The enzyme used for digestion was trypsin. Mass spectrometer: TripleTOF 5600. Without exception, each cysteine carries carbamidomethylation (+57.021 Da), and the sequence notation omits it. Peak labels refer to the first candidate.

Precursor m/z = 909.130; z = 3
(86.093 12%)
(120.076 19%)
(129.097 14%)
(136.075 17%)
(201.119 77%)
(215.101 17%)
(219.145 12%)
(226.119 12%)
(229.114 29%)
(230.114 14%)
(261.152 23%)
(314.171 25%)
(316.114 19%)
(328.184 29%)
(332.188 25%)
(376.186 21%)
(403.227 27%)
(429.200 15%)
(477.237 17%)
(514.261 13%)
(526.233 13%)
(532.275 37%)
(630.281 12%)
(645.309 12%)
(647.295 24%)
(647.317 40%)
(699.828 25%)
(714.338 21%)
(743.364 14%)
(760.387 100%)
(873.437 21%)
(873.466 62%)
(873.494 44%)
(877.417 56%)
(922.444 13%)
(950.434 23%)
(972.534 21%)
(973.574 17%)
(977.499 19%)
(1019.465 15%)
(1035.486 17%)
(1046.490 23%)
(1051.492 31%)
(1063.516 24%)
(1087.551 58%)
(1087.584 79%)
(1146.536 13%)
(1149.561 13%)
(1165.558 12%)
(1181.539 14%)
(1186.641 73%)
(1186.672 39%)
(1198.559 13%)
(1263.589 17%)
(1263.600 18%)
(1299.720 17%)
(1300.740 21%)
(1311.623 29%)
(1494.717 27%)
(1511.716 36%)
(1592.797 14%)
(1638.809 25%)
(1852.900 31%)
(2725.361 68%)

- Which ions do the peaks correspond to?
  {"261.152": "y2 +NK", "332.188": "y3 +A", "403.227": "y4 +A", "532.275": "y5 +E", "647.295": "y6 +D", "760.387": "y7 +L", "873.466": "y8 +I", "972.534": "y9 +V", "1087.551": "y10 +D", "1186.641": "y11 +V", "1299.720": "y12 +L", "229.114": "b2 +DI", "376.186": "b3 +F", "477.237": "b4 +T", "977.499": "b8", "1149.561": "b10 +DG", "1263.589": "b11 +N", "1638.809": "b14 +YLV", "877.417": "b15^2 +D", "1852.900": "b16 +V", "514.261": "y5-H2O", "630.281": "y6-NH3", "743.364": "y7-NH3", "2725.361": "precursor", "215.101": "int(VD)", "314.171": "int(VDV)", "316.114": "int(DEA)", "429.200": "int(LDEA)", "136.075": "immonium Y"}

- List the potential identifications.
  DIFTKKDEDGNYLVDVILDEAANK [confident]

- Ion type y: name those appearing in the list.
  y2, y3, y4, y5, y6, y7, y8, y9, y10, y11 and y12.